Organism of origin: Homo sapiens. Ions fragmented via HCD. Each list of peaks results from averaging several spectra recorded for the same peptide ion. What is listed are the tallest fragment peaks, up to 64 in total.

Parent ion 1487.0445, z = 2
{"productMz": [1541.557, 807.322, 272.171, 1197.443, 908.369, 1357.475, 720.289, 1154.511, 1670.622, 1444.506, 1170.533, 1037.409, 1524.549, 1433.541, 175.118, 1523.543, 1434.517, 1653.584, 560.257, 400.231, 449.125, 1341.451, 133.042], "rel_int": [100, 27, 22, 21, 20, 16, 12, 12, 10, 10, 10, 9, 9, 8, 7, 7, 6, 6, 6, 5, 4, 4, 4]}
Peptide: FSISGTC[+57.0215]GSSC[+57.0215]C[+57.0215]QPSC[+57.0215]C[+57.0215]ETSC[+57.0215]C[+57.0215]QPR (confident, 99%)
Molecular formula: C111H177N37O45S7
Monoisotopic mass: 2972.0744 Da
Protein: Keratin-associated protein 1-5 (KRTAP1-5, Q9BYS1)
Residues: 14-38
Residues whose order the peaks leave open: F1-Q13
Peak labels: immonium C(cam) at 133.04 | y1 at 175.12 | y2 at 272.17 | y3 at 400.23 | int C[+57.0215]C[+57.0215]Q at 449.13 | y4 at 560.26 | y5 at 720.29 | y6 at 807.32 | y7 at 908.37 | y8 at 1037.41 | y9 at 1197.44 | y10 at 1357.48 | y11 at 1444.51 | y12-H2O at 1523.54 | y12-H2O M+1 at 1524.55 | y12 at 1541.56